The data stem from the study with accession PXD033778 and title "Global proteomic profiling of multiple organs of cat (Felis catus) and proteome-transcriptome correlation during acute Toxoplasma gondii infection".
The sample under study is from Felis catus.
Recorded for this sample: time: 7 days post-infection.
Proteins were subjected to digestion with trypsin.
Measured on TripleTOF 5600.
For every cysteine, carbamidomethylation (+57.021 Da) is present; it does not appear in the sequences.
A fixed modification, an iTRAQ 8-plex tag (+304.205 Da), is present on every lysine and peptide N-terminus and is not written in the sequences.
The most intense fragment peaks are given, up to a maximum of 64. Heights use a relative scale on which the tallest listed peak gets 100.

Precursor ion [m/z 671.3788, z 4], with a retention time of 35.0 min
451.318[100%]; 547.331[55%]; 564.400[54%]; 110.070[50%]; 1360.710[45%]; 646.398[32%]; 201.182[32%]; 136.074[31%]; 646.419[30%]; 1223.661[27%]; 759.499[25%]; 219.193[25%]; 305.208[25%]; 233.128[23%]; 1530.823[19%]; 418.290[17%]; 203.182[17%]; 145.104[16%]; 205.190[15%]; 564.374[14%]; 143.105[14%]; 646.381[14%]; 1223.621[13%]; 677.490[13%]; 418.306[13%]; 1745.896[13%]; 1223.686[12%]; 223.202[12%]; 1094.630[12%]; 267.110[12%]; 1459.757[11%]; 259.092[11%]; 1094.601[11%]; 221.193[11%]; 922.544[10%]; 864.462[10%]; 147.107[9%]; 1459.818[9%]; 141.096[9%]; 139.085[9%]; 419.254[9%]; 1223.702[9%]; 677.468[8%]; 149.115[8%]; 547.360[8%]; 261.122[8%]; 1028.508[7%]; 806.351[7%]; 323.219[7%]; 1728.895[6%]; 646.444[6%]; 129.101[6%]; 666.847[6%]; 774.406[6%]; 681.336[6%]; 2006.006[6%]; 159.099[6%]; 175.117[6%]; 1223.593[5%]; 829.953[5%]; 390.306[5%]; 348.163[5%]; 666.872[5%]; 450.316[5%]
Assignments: 110.070 -> Imm-H | 136.074 -> Imm-Y | 233.128 -> int PY-CO | 261.122 -> int PY | 267.110 -> int EH | 390.306 -> a1 | 418.290 -> b1 | 451.318 -> y1 | 547.331 -> b2 | 564.400 -> y2 | 646.398 -> b3 | 666.872 -> precursor-H2O++++ | 677.490 -> y3 | 759.499 -> b4 | 829.953 -> b12++ | 864.462 -> b13-H2O++ | 922.544 -> b5 | 1094.601 -> b7 | 1223.661 -> b8 | 1360.710 -> b9 | 1459.757 -> b10 | 1530.823 -> b11 | 1728.895 -> b13-NH3 | 1745.896 -> b13 | 2006.006 -> b15
First choice: IEVLYGDEHVAQSPYILK
Assignment confidence: confident
Competing matches: none
Elemental formula: C110[13C]14H196N28[15N]2O35 | Monoisotopic mass: 2681.4890 Da | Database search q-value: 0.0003 | Protein match: Glycosyl transferase CAP10 domain-containing protein (POGLUT3, A0ABI7XIP8) | Protein's organism: Felis catus | Precursor neutral mass: 2681.486 Da | Order not fixed by the main ion series: G6-D7, P14-Y15